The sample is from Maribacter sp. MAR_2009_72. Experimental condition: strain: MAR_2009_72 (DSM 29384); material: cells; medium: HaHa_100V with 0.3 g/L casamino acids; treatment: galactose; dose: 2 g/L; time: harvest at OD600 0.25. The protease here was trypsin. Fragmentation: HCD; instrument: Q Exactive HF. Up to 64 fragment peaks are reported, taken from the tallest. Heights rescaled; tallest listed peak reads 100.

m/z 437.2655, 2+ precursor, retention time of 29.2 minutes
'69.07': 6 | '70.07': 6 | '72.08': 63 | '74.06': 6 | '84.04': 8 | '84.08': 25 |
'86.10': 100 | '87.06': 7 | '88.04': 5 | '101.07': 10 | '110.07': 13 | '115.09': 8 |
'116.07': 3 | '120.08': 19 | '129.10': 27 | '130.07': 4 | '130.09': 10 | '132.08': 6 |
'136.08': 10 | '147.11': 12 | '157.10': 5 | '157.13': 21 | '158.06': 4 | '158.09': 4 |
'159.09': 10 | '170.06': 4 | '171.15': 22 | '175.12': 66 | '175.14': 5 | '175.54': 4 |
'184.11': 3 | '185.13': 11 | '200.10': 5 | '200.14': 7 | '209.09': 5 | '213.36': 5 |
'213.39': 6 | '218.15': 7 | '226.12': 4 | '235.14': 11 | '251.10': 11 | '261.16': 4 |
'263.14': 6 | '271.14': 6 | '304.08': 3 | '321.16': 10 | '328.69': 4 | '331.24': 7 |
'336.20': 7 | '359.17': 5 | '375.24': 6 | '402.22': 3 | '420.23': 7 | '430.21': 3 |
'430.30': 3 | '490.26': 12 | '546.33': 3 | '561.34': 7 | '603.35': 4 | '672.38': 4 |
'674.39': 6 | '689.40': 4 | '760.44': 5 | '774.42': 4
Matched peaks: 147.11 is y1 | 218.15 is y2 | 331.24 is y3 | 430.30 is y4 | 561.34 is y5 | 689.40 is y6 | 760.44 is y7 | 185.13 is b2 | 129.10 is y1-H2O | 130.09 is y1-NH3 | 200.14 is y2-H2O | 672.38 is y6-NH3 | 157.13 is a2 | 359.17 is internal QMV | 430.21 is internal AQMV | 72.08 is immonium V | 84.04 is immonium Q-NH3 | 84.08 is immonium K-NH3 | 86.10 is immonium L/I | 101.07 is immonium Q
Candidates:
- IAQMVIAK | 99%
Modified residues: none
Molecular formula: C39H72N10O10S
Monoisotopic mass: 872.5154 Da
Intensity explained: 49%
Bond coverage: 7 of 7